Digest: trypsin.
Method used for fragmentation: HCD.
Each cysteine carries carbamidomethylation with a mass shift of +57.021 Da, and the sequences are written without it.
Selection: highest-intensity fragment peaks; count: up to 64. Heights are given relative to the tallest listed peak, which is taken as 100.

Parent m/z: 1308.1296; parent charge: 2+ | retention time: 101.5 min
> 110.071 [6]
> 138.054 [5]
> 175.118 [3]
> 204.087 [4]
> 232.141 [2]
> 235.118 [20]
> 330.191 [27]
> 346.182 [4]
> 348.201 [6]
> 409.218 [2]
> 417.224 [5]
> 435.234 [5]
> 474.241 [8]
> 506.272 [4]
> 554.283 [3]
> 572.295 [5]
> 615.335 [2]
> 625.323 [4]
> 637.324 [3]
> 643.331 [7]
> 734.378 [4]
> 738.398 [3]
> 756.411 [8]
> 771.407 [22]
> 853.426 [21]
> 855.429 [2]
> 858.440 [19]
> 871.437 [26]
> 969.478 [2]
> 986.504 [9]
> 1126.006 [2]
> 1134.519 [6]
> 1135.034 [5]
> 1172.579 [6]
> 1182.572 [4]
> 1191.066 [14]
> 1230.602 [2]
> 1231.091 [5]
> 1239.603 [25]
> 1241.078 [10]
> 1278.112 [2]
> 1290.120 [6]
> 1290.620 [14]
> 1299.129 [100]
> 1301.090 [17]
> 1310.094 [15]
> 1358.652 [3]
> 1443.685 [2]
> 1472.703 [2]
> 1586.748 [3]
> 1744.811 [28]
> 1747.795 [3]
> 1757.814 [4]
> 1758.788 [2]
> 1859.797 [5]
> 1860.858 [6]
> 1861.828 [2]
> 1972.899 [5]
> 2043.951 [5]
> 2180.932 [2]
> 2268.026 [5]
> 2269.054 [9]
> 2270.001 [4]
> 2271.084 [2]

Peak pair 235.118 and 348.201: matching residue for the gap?
Spacing 113.083 -> leucine or isoleucine (L/I), residue mass 113.084.

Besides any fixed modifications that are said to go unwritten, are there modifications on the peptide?
No reportable modification.

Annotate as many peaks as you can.
175.118: y1
232.141: y2
346.182: y3
474.241: y4
771.407: y7
858.440: y8
986.504: y9
1172.579: y10
1358.652: y11
1472.703: y12
1586.748: y13
1744.811: y15
1972.899: y17
2043.951: y18
2268.026: y20
1134.519: y20++
1191.066: y21++
1239.603: y22++
235.118: b2
348.201: b3
435.234: b4
572.295: b5
643.331: b6
756.411: b7
871.437: b8
1443.685: b13
1757.814: b15
969.478: y9-NH3
1126.006: y20-NH3++
1182.572: y21-NH3++
1230.602: y22-H2O++
1231.091: y22-NH3++
330.191: b3-H2O
417.224: b4-H2O
554.283: b5-H2O
625.323: b6-H2O
738.398: b7-H2O
853.426: b8-H2O
615.335: a6
1299.129: prec-H2O++
409.218: int. ISHA
506.272: int. PISHA
110.071: immonium H

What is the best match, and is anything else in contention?
  HPISHAIDGTNNWWQSPSIQNGR (99%)